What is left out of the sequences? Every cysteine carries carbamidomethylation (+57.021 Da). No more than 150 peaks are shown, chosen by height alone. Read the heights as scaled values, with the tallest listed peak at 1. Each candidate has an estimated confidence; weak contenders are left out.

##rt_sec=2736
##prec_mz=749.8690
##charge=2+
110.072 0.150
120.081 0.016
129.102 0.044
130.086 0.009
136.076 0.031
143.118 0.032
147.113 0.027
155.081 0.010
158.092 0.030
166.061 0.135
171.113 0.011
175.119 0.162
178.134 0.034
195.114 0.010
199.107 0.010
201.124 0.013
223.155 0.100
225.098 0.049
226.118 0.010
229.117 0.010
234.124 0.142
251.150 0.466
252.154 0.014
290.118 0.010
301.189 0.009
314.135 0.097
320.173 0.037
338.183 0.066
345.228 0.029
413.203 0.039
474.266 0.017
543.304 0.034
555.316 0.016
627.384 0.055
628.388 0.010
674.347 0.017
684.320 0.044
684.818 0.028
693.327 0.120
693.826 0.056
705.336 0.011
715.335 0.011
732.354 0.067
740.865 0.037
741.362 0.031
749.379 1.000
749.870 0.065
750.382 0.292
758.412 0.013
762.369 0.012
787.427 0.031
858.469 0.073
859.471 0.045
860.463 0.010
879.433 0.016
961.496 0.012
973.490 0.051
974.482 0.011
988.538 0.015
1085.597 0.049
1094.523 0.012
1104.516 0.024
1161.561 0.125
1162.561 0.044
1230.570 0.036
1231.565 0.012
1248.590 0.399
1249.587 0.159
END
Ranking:
- LHSGMDALAEEAVR	almost certain
Mods: none
Theoretical neutral mass: 1497.7246 Da
Error: -0.8 ppm
Intensity explained: 53%
Bond coverage: 10 of 13
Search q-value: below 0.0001
Protein's organism: Myxococcus xanthus
Residues the ladder does not order: G4-M5, A9-E10, A12-V13
Peak annotations: y1+ 175.119, y3+ 345.228, y4+ 474.266, y6+ 674.347, y7+ 787.427, y8+ 858.469, y9+ 973.490, y11+ 1161.561, y12+ 1248.590, y13++ 693.327, b2+ 251.150, b3+ 338.183, b8++ 413.203, y1-NH3+ 158.092, y12-H2O+ 1230.570, y13-H2O++ 684.320, b3-H2O+ 320.173, a2+ 223.155, precursor-H2O++ 740.865, precursor++ 749.870, int(AV-CO) 143.118, int(AV) 171.113, int(HS) 225.098, imm. H 110.072, b2+ isotope 252.154, y13-H2O++ isotope 684.818, y13++ isotope 693.826, precursor-H2O++ isotope 741.362, y8+ isotope 859.471, y11+ isotope 1162.561, y12-H2O+ isotope 1231.565, y12+ isotope 1249.587

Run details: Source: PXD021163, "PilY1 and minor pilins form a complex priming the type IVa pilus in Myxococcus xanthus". Taxonomy: Myxococcus xanthus DK 1622. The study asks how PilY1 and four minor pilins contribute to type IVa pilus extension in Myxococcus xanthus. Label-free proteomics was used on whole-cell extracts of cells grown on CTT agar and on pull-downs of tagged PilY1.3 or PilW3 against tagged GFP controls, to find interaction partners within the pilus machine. Sample conditions: strain: DK1622 derivative. Proteolysis was carried out with trypsin. Tandem mass spectra were obtained on Q Exactive.